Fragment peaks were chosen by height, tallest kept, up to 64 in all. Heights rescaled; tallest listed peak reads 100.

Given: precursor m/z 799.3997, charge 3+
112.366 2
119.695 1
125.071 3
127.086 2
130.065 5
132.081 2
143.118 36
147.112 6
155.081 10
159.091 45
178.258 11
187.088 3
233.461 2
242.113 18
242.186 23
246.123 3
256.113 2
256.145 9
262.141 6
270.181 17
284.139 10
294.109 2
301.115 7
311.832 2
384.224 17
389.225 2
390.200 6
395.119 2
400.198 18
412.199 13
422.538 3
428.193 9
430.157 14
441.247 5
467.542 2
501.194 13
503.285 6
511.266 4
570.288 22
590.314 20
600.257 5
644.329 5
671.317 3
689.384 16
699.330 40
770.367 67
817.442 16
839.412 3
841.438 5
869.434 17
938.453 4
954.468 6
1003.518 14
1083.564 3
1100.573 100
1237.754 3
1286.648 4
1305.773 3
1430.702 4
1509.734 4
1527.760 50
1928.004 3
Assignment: [Carbamidomethyl]-IVNGEEAVPGSWPWQVSLQDK
Confidence: favoured, 75%
Next best: none of these [outside chance, 25%]
Matched peaks:
127.086	internal PG-CO
143.118	a1
147.112	y1
155.081	internal PG
159.091	imm(W)
187.088	y3-NH3(2+)
242.113	internal PGS
242.186	a2
256.145	internal WP-CO
262.141	y2
270.181	b2
284.139	internal WP
301.115	internal NGE
384.224	b3
390.200	y3
412.199	internal PWQ
428.193	internal PGSW
430.157	internal NGEE
441.247	b4
503.285	y4
511.266	internal PWQV
570.288	b5
590.314	y5
689.384	y6
699.330	b6
770.367	b7
817.442	y7
841.438	a8
869.434	b8
1003.518	y8
1100.573	y9
1286.648	y10
1430.702	y12
1509.734	y13-H2O
1527.760	y13

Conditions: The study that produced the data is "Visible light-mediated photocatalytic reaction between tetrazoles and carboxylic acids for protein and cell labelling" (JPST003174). Sample details: material: chymotrypsinogen protein. Proteins were subjected to digestion with trypsin. Peptides were fragmented with HCD.